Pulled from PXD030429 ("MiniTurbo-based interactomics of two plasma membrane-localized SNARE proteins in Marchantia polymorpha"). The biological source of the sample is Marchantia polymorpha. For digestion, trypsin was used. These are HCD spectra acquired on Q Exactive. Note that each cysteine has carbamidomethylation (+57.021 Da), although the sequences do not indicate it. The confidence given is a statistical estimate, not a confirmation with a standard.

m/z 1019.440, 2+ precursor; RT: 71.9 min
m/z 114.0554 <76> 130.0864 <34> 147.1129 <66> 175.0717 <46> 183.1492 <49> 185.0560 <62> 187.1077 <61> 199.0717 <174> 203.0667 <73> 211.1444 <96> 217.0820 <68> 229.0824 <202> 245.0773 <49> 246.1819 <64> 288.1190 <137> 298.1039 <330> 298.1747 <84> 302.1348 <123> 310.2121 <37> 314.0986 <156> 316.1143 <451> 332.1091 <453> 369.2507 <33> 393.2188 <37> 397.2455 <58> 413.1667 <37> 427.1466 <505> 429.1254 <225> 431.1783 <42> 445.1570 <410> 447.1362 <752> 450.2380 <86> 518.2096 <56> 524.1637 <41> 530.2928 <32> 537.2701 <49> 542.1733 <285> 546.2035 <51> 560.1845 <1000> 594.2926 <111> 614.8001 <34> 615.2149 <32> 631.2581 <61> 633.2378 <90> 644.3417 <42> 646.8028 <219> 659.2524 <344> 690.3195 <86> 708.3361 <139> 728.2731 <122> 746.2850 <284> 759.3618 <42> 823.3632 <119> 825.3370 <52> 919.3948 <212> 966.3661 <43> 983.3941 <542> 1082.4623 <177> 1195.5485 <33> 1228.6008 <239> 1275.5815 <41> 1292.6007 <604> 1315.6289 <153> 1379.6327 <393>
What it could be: {"(ac)-ADSEDVSPLVCDNGSGM(ox)VK": "99%"}
Modified residues: acetylation on the N-terminus and oxidation on M17
Elemental formula: C81H132N22O35S2
Monoisotopic mass: 2036.8667 Da
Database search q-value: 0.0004
Order taken from the database: none
Ion assignments: 147.1129 -> y1 | 246.1819 -> y2 | 393.2188 -> y3 | 450.2380 -> y4 | 537.2701 -> y5 | 594.2926 -> y6 | 708.3361 -> y7 | 823.3632 -> y8 | 983.3941 -> y9 | 1082.4623 -> y10 | 1195.5485 -> y11 | 1292.6007 -> y12 | 646.8028 -> y12(2+) | 1379.6327 -> y13 | 690.3195 -> y13(2+) | 114.0554 -> b1 | 229.0824 -> b2 | 316.1143 -> b3 | 445.1570 -> b4 | 560.1845 -> b5 | 659.2524 -> b6 | 746.2850 -> b7 | 130.0864 -> y1-17 | 530.2928 -> y6-64 | 644.3417 -> y7-64 | 759.3618 -> y8-64 | 919.3948 -> y9-64 | 966.3661 -> y9-17 | 1228.6008 -> y12-64 | 1275.5815 -> y12-17 | 614.8001 -> y12-64(2+) | 1315.6289 -> y13-64 | 298.1039 -> b3-18 | 427.1466 -> b4-18 | 542.1733 -> b5-18 | 728.2731 -> b7-18 | 288.1190 -> a3 | 631.2581 -> a6 | 175.0717 -> int. DS-28 | 183.1492 -> int. PL-28 | 185.0560 -> int. DS-18 | 187.1077 -> int. VS | 199.0717 -> int. SE-18 | 203.0667 -> int. DS | 211.1444 -> int. PL | 217.0820 -> int. SE | 245.0773 -> int. ED | 298.1747 -> int. SPL | 302.1348 -> int. DVS | 310.2121 -> int. PLV | 314.0986 -> int. DSE-18 | 332.1091 -> int. DSE | 397.2455 -> int. VSPL | 431.1783 -> int. SEDV | 447.1362 -> int. DSED